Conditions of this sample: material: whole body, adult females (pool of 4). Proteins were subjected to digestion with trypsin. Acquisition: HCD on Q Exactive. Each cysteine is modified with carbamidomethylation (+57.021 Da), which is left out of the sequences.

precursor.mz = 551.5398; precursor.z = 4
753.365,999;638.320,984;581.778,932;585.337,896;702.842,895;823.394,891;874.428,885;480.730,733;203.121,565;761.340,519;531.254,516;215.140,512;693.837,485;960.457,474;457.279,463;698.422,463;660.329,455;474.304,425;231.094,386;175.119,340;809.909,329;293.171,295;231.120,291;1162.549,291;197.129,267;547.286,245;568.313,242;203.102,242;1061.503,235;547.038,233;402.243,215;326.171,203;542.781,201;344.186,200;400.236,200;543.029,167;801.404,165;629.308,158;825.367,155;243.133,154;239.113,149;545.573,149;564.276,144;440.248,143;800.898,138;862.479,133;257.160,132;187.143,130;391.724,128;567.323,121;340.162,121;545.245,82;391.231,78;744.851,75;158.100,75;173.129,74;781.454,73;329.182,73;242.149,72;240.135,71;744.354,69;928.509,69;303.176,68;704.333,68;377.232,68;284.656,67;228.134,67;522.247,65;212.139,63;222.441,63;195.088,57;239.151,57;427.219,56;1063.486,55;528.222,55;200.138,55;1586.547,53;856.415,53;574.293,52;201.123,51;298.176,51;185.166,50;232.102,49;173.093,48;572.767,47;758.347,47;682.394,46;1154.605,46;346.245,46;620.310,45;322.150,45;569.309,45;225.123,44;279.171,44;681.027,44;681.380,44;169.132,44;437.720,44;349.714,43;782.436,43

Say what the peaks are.
175.119 (y1+ +R); 303.176 (y2+ +Q); 402.243 (y3+ +V); 660.329 (y5+ +EE); 823.394 (y6+ +Y); 960.457 (y7+ +H); 480.730 (y7++); 1061.503 (y8+ +T); 531.254 (y8++); 1162.549 (y9+ +T); 581.778 (y9++); 638.320 (y10++ +I); 702.842 (y11++ +E); 753.365 (y12++ +T); 809.909 (y13++ +L); 257.160 (b2+ +KQ); 457.279 (b4+ +SL); 585.337 (b5+ +Q); 293.171 (b5++); 698.422 (b6+ +L); 349.714 (b6++); 400.236 (b7++ +T); 928.509 (b8+ +E); 522.247 (y8-H2O++); 572.767 (y9-H2O++); 629.308 (y10-H2O++); 693.837 (y11-H2O++); 744.354 (y12-H2O++); 744.851 (y12-NH3++); 800.898 (y13-H2O++); 801.404 (y13-NH3++); 239.151 (b2-H2O+); 240.135 (b2-NH3+); 440.248 (b4-NH3+); 567.323 (b5-H2O+); 568.313 (b5-NH3+); 284.656 (b5-NH3++); 781.454 (b7-H2O+); 782.436 (b7-NH3+); 391.231 (b7-H2O++); 391.724 (b7-NH3++); 547.038 (prec-H2O++++); 547.286 (prec-NH3++++); 173.129 (int SL-CO); 187.143 (int LT-CO); 197.129 (int LT-H2O); 200.138 (int VQ-CO); 201.123 (int SL); 203.102 (int TT); 215.140 (int LT); 225.123 (int EI-H2O); 228.134 (int VQ); 239.113 (int TH); 242.149 (int LQ); 243.133 (int EI); 322.150 (int TTH-H2O); 329.182 (int QSL); 340.162 (int TTH)

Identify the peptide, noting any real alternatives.
KQSLQLTEITTHYEEVQR (99%)

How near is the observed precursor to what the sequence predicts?
A theoretical m/z of 551.5393 puts the error at +0.9 ppm.